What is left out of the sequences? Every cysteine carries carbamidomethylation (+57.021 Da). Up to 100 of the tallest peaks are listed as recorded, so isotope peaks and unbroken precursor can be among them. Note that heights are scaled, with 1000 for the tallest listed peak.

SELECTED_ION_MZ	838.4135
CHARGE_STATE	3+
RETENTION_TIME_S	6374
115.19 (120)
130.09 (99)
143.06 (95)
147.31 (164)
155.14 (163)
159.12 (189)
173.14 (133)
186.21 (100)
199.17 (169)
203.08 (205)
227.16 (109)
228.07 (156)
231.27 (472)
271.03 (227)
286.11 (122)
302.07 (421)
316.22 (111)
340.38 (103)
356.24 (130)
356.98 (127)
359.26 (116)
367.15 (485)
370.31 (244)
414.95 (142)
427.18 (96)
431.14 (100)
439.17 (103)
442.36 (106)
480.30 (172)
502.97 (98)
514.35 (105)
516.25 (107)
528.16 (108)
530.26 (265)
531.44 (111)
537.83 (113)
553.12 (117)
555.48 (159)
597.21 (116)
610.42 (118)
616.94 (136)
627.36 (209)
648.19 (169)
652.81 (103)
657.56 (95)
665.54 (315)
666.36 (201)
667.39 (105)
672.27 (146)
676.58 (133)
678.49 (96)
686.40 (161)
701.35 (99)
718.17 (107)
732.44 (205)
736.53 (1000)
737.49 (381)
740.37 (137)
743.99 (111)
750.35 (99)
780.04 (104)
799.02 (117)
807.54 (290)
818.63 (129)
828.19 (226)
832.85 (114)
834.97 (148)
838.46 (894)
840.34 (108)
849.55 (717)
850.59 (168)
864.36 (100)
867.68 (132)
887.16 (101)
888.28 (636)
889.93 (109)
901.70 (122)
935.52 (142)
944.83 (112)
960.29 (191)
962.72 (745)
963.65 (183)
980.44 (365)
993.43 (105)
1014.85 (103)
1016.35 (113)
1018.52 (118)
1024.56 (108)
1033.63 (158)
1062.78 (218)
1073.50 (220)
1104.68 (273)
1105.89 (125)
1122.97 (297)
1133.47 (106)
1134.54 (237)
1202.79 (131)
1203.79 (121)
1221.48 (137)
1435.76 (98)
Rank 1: VMAPMGGYGDWEGTVLLANALGYK, almost certain, 99%
PTMs: none; Molecular formula: C114H173N27O33S2; Calculated mass: 2512.2131 Da; Precursor mass error: +2.2 ppm; Bond coverage: 15 of 23; Residues whose order the peaks leave open: V1-M2, P4-M5, D10-E12, T14-V15, N19-A20, G22-Y23
Ion assignments: 147.31 y1 | 159.12 imm. W | 231.27 b2 | 302.07 b3 | 367.15 y3 | 480.30 y4 | 530.26 b5 | 531.44 b5 isotope | 610.42 y12++ | 648.19 b12++ | 665.54 y6 | 676.58 b13++ | 736.53 y7 | 737.49 y7 isotope | 807.54 b8 | 849.55 y8 | 850.59 y8 isotope | 864.36 b9 | 935.52 y17++ | 962.72 y9 | 963.65 y9 isotope

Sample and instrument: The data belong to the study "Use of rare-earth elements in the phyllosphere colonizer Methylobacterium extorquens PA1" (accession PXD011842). The sample was taken from Methylorubrum extorquens PA1. Recorded for this sample: strain: PA1; material: bacterial cells. Enzyme: trypsin. The measurements used Orbitrap Fusion as the mass spectrometer and HCD for fragmentation. Expect fragment mass errors of up to 0.5 m/z.